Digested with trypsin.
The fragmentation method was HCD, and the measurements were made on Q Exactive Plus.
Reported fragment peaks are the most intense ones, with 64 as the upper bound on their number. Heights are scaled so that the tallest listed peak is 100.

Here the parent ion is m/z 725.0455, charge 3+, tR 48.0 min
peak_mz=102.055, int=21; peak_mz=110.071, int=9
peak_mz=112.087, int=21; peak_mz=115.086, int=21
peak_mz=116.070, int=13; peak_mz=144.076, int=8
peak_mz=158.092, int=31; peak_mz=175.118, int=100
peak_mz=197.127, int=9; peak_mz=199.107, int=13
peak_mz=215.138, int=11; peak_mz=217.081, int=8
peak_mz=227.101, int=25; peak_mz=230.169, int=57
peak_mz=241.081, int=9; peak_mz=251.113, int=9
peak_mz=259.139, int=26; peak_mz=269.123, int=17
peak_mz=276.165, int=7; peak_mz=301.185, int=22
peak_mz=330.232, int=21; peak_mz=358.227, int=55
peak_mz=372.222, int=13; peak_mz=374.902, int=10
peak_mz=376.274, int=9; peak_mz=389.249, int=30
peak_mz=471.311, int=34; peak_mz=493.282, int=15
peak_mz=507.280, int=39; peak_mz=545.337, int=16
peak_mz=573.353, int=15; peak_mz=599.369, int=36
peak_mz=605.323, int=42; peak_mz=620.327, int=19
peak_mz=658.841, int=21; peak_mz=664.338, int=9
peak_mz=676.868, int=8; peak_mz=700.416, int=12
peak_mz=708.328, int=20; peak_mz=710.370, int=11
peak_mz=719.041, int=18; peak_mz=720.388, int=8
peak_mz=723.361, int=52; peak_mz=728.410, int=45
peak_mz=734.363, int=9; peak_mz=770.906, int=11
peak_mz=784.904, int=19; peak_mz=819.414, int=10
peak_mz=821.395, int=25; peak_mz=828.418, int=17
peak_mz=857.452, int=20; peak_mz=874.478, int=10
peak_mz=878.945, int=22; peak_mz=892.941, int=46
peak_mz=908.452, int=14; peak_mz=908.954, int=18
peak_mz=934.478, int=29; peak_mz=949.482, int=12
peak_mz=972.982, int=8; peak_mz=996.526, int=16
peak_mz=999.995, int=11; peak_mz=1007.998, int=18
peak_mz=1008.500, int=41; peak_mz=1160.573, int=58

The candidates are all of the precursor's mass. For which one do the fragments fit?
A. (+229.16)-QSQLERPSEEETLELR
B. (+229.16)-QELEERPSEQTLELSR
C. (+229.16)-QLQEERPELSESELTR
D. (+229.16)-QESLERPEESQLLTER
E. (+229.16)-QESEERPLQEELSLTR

(C)
b and y ion matches: 5 for A, 5 for B, 24 for C, 6 for D and 8 for E.

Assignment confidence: 0.99
Annotated peaks: y1 at 175.12, y10 at 1160.57, intact tag at 230.17, b1 at 358.23, y12^2+ at 723.36, b13^2+ at 892.94, b4 at 728.41, y5 at 605.32, b6^2+ at 507.28, b3 at 599.37, b2 at 471.31, y1-NH3 at 158.09, y3 at 389.25, y8 at 934.48, y2-NH3 at 259.14, y7 at 821.40, PE internal at 227.10, Imm-E at 102.06, Imm-R-NH3 at 112.09, a1 at 330.23, y11^2+ at 658.84, b5 at 857.45, b8^2+ at 620.33, b11^2+ at 784.90, p-H2O^3+ at 719.04, y15^2+ iso1 at 908.95, b12^2+ at 828.42, b6-NH3 at 996.53, y15^2+ at 908.45, y3-NH3 at 372.22, PE-CO internal at 199.11, b14^2+ at 949.48, a4 at 700.42, LT internal at 215.14, b12-H2O^2+ at 819.41, y6 at 734.36, LT-H2O internal at 197.13, b9^2+ at 676.87, b10^2+ at 720.39, SE internal at 217.08, y2 at 276.17